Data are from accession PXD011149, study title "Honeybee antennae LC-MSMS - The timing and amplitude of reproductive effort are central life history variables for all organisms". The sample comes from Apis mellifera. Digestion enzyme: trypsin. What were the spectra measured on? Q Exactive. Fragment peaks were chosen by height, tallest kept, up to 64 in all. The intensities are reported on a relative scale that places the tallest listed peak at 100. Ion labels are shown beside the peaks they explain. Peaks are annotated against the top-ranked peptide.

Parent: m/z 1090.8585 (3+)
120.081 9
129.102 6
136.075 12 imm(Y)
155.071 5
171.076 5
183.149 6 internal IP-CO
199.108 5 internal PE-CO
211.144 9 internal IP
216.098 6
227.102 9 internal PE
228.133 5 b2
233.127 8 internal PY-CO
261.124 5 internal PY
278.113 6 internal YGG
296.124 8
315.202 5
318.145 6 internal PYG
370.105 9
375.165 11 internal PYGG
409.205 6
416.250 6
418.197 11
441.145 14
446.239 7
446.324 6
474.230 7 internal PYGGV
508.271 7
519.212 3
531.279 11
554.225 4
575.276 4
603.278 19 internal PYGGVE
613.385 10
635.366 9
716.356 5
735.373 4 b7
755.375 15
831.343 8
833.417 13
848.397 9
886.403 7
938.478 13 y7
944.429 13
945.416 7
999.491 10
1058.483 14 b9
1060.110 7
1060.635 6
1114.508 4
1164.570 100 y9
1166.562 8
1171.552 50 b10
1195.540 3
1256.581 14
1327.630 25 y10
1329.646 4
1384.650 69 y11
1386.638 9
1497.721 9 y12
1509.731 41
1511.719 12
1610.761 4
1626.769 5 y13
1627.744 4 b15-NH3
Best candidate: VQPSHSVC(+57.02)YIPYGGVEIGYPEYEIMVQR (confidence 0.90)
Mods: carbamidomethylation on C8 | Formula: C148H220N36O44S2 | Calculated mass: 3269.5526 Da | Error: +0.3 ppm | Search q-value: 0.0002 | Protein: Uncharacterized protein LOC412543 isoform X1 (412543, A0A7M7R7L3) | Position in protein: 419-446 | Species: Apis mellifera
Another precursor seems to contribute: QSPLVTELSLYDVVNTPGVAADLSHMDTPAK (3+), giving b2 216.098, y3 315.202, y4 416.250, y5 531.279, y8 886.403, y9 999.491, y10 1114.508, y12 1256.581, y15 1509.731